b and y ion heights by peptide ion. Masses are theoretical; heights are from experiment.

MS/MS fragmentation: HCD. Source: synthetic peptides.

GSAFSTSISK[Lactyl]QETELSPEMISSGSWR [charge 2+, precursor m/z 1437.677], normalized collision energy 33
m/z 175.119 (I 342) "y1"
m/z 592.284 (I 270) "y5"
m/z 679.316 (I 655) "y6"
m/z 923.440 (I 218) "y8"
m/z 1149.536 (I 999) "y10"
m/z 1236.568 (I 679) "y11"
m/z 1349.652 (I 335) "y12"
m/z 1350.621 (I 277) "b25++"

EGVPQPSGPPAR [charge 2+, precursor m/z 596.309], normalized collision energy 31
m/z 175.119 (I 209) "y1"
m/z 187.071 (I 256) "b2"
m/z 286.140 (I 33) "b3"
m/z 292.661 (I 17) "y6++"
m/z 341.188 (I 164) "y7++"
m/z 343.209 (I 20) "y3"
m/z 405.217 (I 19) "y8++"
m/z 440.262 (I 36) "y4"
m/z 453.743 (I 242) "y9++"
m/z 497.283 (I 61) "y5"
m/z 503.277 (I 40) "y10++"
m/z 511.251 (I 24) "b5"
m/z 608.304 (I 2) "b6"
m/z 681.368 (I 999) "y7"
m/z 809.426 (I 73) "y8"
m/z 849.410 (I 3) "b9"
m/z 906.479 (I 463) "y9"
m/z 1005.548 (I 3) "y10"
m/z 1017.500 (I 4) "b11"

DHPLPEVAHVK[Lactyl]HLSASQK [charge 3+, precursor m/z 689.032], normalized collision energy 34
m/z 147.113 (I 63) "y1"
m/z 181.605 (I 11) "y3++"
m/z 253.093 (I 999) "b2"
m/z 275.171 (I 30) "y2"
m/z 350.146 (I 62) "b3"
m/z 362.203 (I 70) "y3"
m/z 433.241 (I 42) "y4"
m/z 463.230 (I 45) "b4"
m/z 485.769 (I 17) "y8++"
m/z 498.749 (I 10) "b9++"
m/z 520.273 (I 90) "y5"
m/z 535.304 (I 26) "y9++"
m/z 603.833 (I 32) "y10++"
m/z 633.357 (I 59) "y6"
m/z 639.352 (I 32) "y11++"
m/z 688.886 (I 54) "y12++"
m/z 716.870 (I 7) "b12++"
m/z 753.407 (I 15) "y13++"
m/z 770.416 (I 118) "y7"
m/z 788.394 (I 10) "b7"
m/z 801.934 (I 582) "y14++"
m/z 858.476 (I 72) "y15++"
m/z 859.431 (I 31) "b8"
m/z 907.002 (I 352) "y16++"
m/z 970.532 (I 151) "y8"
m/z 996.490 (I 9) "b9"
m/z 1069.600 (I 85) "y9"
m/z 1206.659 (I 96) "y10"
m/z 1277.696 (I 87) "y11"
m/z 1295.674 (I 8) "b11"
m/z 1376.765 (I 27) "y12"
m/z 1602.860 (I 54) "y14"

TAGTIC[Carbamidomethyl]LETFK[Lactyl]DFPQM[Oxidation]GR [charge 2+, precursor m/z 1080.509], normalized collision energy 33
m/z 173.092 (I 337) "b2"
m/z 175.119 (I 371) "y1"
m/z 230.114 (I 261) "b3"
m/z 232.140 (I 212) "y2"
m/z 331.161 (I 437) "b4"
m/z 379.176 (I 88) "y3"
m/z 444.245 (I 136) "b5"
m/z 507.234 (I 53) "y4"
m/z 604.287 (I 999) "y5"
m/z 751.356 (I 634) "y6"
m/z 778.869 (I 96) "b13++"
m/z 858.890 (I 67) "y13++"
m/z 866.383 (I 404) "y7"
m/z 1029.985 (I 40) "y17++"
m/z 1066.499 (I 421) "y8"
m/z 1213.567 (I 389) "y9"
m/z 1314.615 (I 438) "y10"
m/z 1443.657 (I 425) "y11"
m/z 1556.741 (I 226) "y12"

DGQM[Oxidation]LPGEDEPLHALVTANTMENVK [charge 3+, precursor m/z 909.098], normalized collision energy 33
m/z 147.113 (I 93) "y1"
m/z 173.056 (I 96) "b2"
m/z 246.181 (I 75) "y2"
m/z 301.114 (I 680) "b3"
m/z 360.224 (I 189) "y3"
m/z 418.203 (I 9) "y7++"
m/z 448.150 (I 776) "b4"
m/z 489.267 (I 130) "y4"
m/z 561.234 (I 114) "b5"
m/z 620.307 (I 74) "y5"
m/z 658.286 (I 11) "b6"
m/z 714.369 (I 91) "y13++"
m/z 721.355 (I 64) "y6"
m/z 770.911 (I 9) "y14++"
m/z 819.438 (I 76) "y15++"
m/z 835.398 (I 104) "y7"
m/z 844.351 (I 13) "b8"
m/z 883.959 (I 39) "y16++"
m/z 906.435 (I 115) "y8"
m/z 941.472 (I 37) "y17++"
m/z 1005.994 (I 13) "y18++"
m/z 1007.483 (I 349) "y9"
m/z 1034.504 (I 92) "y19++"
m/z 1083.031 (I 999) "y20++"
m/z 1106.551 (I 239) "y10"
m/z 1139.573 (I 120) "y21++"
m/z 1213.091 (I 30) "y22++"
m/z 1219.635 (I 260) "y11"
m/z 1290.672 (I 313) "y12"
m/z 1427.731 (I 154) "y13"
m/z 1540.815 (I 20) "y14"
m/z 1637.868 (I 147) "y15"

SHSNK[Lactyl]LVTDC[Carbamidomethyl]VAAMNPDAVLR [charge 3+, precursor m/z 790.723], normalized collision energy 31
m/z 175.119 (I 215) "y1"
m/z 225.098 (I 110) "b2"
m/z 287.171 (I 14) "y5++"
m/z 288.203 (I 155) "y2"
m/z 312.130 (I 54) "b3"
m/z 313.648 (I 65) "b5++"
m/z 335.698 (I 68) "y6++"
m/z 370.190 (I 199) "b6++"
m/z 387.271 (I 17) "y3"
m/z 419.725 (I 209) "b7++"
m/z 426.173 (I 3) "b4"
m/z 458.239 (I 38) "y8++"
m/z 458.309 (I 268) "y4"
m/z 470.248 (I 194) "b8++"
m/z 527.762 (I 120) "b9++"
m/z 573.336 (I 65) "y5"
m/z 607.777 (I 9) "b10++"
m/z 626.289 (I 126) "b5"
m/z 657.311 (I 6) "b11++"
m/z 658.826 (I 5) "y12++"
m/z 670.388 (I 999) "y6"
m/z 692.830 (I 28) "b12++"
m/z 739.373 (I 356) "b6"
m/z 766.863 (I 39) "y14++"
m/z 784.431 (I 515) "y7"
m/z 838.442 (I 585) "b7"
m/z 915.472 (I 490) "y8"
m/z 939.489 (I 63) "b8"
m/z 986.509 (I 499) "y9"
m/z 1030.019 (I 12) "y18++"
m/z 1041.983 (I 4) "b19++"
m/z 1054.516 (I 112) "b9"
m/z 1057.546 (I 477) "y10"
m/z 1142.065 (I 10) "y20++"
m/z 1156.614 (I 177) "y11"

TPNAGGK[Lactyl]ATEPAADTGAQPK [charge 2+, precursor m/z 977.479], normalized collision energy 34
m/z 147.113 (I 85) "y1"
m/z 199.108 (I 198) "b2"
m/z 244.166 (I 473) "y2"
m/z 313.151 (I 162) "b3"
m/z 372.224 (I 49) "y3"
m/z 384.188 (I 209) "b4"
m/z 441.209 (I 71) "b5"
m/z 443.261 (I 41) "y4"
m/z 498.231 (I 55) "b6"
m/z 500.241 (I 30) "b10++"
m/z 500.283 (I 131) "y5"
m/z 601.330 (I 320) "y6"
m/z 698.347 (I 118) "b7"
m/z 716.357 (I 126) "y7"
m/z 769.384 (I 121) "b8"
m/z 787.394 (I 126) "y8"
m/z 858.432 (I 36) "y9"
m/z 870.432 (I 49) "b9"
m/z 926.955 (I 39) "y19++"
m/z 955.484 (I 999) "y10"
m/z 999.474 (I 145) "b10"
m/z 1084.527 (I 213) "y11"
m/z 1167.564 (I 27) "b12"
m/z 1185.575 (I 367) "y12"
m/z 1238.601 (I 35) "b13"
m/z 1256.612 (I 409) "y13"
m/z 1353.628 (I 25) "b14"
m/z 1456.728 (I 71) "y14"
m/z 1513.749 (I 141) "y15"
m/z 1570.771 (I 204) "y16"
m/z 1641.808 (I 73) "y17"
m/z 1755.851 (I 36) "y18"